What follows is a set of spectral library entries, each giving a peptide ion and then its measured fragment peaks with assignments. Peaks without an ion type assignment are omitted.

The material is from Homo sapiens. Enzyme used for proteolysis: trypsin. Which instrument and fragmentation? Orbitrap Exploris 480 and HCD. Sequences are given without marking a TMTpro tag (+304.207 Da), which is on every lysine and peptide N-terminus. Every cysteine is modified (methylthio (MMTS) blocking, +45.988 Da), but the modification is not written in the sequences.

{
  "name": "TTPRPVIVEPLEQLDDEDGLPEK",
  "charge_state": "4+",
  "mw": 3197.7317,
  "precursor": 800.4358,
  "peak_mz": [183.149, 197.129, 199.108, 211.144, 227.103, 229.118, 231.061, 240.098, 243.134, 245.077, 258.109, 305.214, 339.212, 340.187, 357.178, 360.104, 406.262, 451.320, 475.129, 535.338, 562.352, 580.361, 584.872, 649.393, 677.415, 697.921, 754.461, 754.963, 818.982, 883.012, 939.560, 997.068, 997.570, 1168.740, 1297.781, 1636.961],
  "int": [8, 3, 8, 7, 6, 3, 6, 6, 3, 5, 3, 6, 30, 5, 4, 5, 4, 34, 3, 7, 4, 18, 10, 53, 100, 15, 23, 29, 36, 26, 4, 4, 7, 3, 14, 5],
  "label": ["int. PL-CO", "int. PV", "int. TP", "int. PL", "int. EP", "int. VE", "int. DD", "int. EQ-H2O", "int. LE", "int. DE", "int. EQ", "whole tag", "y3++", "int. EPL", "int. QLD", "int. DDE", "b1+", "y1+", "int. DDED", "b7++", "y2-H2O+", "y2+", "b8++", "b9++", "y3+", "b10++", "b11++", "b11++ M+1", "b12++", "b13++", "b14++", "b15++", "b15++ M+1", "b8+", "b9+", "b12+"]
}
P(correct): 99%

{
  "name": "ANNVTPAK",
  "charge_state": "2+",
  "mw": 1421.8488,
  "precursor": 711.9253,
  "peak_mz": [305.214, 348.257, 376.252, 451.320, 490.295, 522.359, 576.342, 604.337, 619.409, 675.410, 703.408, 720.458, 804.453],
  "int": [60, 14, 41, 71, 34, 14, 10, 61, 100, 22, 28, 29, 44],
  "label": ["whole tag", "a1+", "b1+", "y1+", "b2+", "y2+", "a3+", "b3+", "y3+", "a4+", "b4+", "y4+", "b5+"]
}
P(correct): 99%

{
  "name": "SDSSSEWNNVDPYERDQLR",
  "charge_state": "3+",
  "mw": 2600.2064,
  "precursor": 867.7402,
  "peak_mz": [112.087, 159.092, 175.119, 288.204, 305.215, 416.262, 507.274, 538.778, 661.296, 681.337, 768.370, 799.405, 897.409, 1059.520, 1076.549, 1311.575],
  "int": [9, 29, 33, 7, 11, 30, 13, 100, 16, 6, 9, 10, 27, 34, 45, 7],
  "label": ["imm R-NH3", "imm W", "y1+", "y2+", "whole tag", "y3+", "b2+", "y8++", "int. PYERD", "b4+", "b5+", "y6-NH3+", "b6+", "y8-NH3+", "y8+", "b9+"]
}
P(correct): 99%